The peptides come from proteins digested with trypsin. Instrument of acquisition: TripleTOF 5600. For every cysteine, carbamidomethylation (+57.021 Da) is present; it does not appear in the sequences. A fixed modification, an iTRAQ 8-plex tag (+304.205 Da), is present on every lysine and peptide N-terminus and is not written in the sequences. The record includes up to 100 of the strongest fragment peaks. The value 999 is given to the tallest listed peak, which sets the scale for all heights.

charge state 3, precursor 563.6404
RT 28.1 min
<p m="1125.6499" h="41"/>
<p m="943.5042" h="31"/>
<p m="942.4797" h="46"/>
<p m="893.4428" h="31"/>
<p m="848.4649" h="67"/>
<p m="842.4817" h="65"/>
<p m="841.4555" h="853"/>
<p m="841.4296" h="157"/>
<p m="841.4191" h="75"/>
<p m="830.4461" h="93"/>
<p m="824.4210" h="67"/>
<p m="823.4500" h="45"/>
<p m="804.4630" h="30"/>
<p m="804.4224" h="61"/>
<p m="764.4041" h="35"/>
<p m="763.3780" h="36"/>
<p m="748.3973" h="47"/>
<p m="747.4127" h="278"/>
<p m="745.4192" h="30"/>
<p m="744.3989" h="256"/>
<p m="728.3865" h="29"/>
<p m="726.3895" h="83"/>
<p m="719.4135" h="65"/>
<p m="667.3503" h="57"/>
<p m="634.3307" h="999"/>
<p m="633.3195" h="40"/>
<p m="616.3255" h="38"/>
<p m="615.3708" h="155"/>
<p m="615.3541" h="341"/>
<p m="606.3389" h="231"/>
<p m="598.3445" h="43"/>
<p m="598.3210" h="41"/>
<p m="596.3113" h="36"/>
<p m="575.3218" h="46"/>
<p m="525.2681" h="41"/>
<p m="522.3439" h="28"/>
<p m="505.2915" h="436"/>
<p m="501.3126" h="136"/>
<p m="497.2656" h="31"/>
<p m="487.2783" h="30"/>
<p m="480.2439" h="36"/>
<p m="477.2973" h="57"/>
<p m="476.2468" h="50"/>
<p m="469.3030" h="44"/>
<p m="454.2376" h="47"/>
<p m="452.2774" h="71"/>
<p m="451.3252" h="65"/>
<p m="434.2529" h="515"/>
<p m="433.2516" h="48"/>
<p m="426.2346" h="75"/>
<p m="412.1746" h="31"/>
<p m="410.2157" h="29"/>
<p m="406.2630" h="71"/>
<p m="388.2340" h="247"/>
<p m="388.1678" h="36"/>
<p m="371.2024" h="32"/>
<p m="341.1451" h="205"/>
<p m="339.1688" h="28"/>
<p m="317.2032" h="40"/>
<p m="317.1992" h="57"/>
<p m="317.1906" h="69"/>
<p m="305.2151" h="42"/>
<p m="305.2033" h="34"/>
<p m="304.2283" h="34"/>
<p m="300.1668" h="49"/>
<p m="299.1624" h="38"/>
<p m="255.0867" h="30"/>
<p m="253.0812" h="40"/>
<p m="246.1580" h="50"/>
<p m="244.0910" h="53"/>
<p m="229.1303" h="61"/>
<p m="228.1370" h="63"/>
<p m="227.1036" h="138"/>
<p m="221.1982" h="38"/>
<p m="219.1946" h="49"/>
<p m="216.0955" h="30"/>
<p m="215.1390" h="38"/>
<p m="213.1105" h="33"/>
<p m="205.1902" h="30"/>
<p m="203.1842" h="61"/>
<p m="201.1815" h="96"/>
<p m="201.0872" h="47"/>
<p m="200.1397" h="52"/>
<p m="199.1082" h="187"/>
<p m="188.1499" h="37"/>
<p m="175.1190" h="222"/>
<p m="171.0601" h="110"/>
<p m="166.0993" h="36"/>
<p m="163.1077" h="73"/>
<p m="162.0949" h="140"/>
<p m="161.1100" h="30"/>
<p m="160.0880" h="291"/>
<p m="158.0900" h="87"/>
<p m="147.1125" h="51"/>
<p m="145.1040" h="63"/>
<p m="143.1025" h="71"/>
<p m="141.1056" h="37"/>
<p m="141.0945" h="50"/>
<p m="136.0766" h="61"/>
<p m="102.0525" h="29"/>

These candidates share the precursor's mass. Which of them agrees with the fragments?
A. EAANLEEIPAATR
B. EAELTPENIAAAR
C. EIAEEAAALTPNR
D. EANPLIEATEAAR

B, i.e. EAELTPENIAAAR.

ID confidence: very strong, 99%
Identified fragments: 158.0900: y_1-NH3, 175.1190: y_1, 199.1082: TP internal, 201.0872: AE internal, 215.1390: LT internal, 216.0955: EN-CO internal, 227.1036: PE internal, 229.1303: y_2-NH3, 244.0910: EN internal, 246.1580: y_2, 300.1668: y_3-NH3, 317.1906: y_3, 341.1451: PEN internal, 371.2024: y_4-NH3, 388.2340: y_4, 406.2630: a_1, 434.2529: b_1, 477.2973: a_2, 487.2783: b_2-H2O, 501.3126: y_5, 505.2915: b_2, 525.2681: PENIA internal, 598.3210: y_6-NH3, 606.3389: a_3, 615.3541: y_6, 616.3255: b_3-H2O, 634.3307: b_3, 726.3895: y_7-H2O, 744.3989: y_7, 747.4127: b_4, 823.4500: y_8-H2O, 824.4210: y_8-NH3, 830.4461: b_5-H2O, 841.4555: y_8, 848.4649: b_5